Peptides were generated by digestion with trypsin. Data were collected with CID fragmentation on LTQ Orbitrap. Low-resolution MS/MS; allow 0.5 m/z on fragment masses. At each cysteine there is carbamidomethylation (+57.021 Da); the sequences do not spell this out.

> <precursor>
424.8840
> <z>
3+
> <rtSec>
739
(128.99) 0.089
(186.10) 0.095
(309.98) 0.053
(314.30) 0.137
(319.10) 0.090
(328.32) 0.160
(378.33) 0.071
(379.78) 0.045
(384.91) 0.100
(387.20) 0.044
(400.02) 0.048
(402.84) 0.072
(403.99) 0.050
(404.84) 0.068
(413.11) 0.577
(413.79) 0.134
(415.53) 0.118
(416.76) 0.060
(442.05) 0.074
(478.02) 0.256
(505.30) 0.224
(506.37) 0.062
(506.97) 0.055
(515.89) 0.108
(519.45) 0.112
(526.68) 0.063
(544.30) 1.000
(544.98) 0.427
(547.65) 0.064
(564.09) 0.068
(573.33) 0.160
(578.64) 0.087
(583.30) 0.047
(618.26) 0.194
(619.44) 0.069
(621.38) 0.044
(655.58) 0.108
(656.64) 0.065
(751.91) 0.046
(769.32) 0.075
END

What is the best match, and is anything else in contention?
GKGGSMHIADATK
Estimated confidence: 0.99

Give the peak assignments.
505.30 is y5; 618.26 is y6; 309.98 is y6^2; 378.33 is y7^2; 515.89 is y10^2; 544.30 is y11^2; 186.10 is b2; 387.20 is b5; 328.32 is b7^2; 384.91 is b8^2; 478.02 is b10^2; 564.09 is b12^2; 128.99 is y1-18; 506.37 is y5 13C; 619.44 is y6 13C